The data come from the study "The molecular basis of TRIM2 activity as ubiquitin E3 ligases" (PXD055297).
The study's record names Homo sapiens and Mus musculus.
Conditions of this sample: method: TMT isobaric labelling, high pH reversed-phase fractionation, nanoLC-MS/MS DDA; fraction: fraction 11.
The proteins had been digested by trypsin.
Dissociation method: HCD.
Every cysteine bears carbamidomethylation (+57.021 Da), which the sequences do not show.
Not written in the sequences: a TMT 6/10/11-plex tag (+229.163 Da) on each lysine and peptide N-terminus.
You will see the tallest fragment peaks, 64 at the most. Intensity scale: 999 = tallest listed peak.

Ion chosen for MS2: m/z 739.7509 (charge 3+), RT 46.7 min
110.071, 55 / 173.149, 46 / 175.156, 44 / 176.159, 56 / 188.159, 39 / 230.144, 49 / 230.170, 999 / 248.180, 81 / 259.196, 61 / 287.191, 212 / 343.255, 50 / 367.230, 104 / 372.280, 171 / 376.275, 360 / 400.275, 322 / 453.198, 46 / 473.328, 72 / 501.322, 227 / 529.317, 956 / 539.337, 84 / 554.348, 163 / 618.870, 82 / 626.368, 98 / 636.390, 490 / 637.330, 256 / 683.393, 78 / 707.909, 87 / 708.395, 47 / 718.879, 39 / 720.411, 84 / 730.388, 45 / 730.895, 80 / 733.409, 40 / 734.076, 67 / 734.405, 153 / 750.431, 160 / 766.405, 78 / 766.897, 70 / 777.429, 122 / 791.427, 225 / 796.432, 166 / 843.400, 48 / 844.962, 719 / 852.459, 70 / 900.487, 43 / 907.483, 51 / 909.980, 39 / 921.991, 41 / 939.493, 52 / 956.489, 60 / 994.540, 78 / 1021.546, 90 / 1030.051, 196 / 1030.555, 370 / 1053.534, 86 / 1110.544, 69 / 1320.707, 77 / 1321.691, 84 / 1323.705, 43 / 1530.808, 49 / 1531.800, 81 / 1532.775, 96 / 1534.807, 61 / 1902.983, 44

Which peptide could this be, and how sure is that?
GLEPPEEEKNPYK, 99%

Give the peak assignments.
230.170 [whole tag], 529.317 [b3], 844.962 [y10^2+], 636.390 [y3], 376.275 [y1], 400.275 [b2], 501.322 [a3], 791.427 [b10^2+], 287.191 [b1], 372.280 [a2], 796.432 [y9^2+], 554.348 [y5^2+], 750.431 [y4], 734.405 [b9^2+], 626.368 [b4], 539.337 [y2], 618.870 [y6^2+], 683.393 [y7^2+], 852.459 [b6], 1110.544 [b8], 734.076 [precursor-17^3+], 259.196 [a1], 956.489 [internal PEEEKN], 939.493 [internal PPEEEK], 453.198 [internal EPPE], 730.388 [internal EEKN], 900.487 [y11-18^2+], 733.409 [y4-17]

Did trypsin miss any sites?
Cleavage did not occur after K9; the total is 1.

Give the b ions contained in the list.
b1, b2, b3, b4, b6, b8, b9 and b10.

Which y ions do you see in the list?
y1, y2, y3, y4, y5, y6, y7, y9 and y10.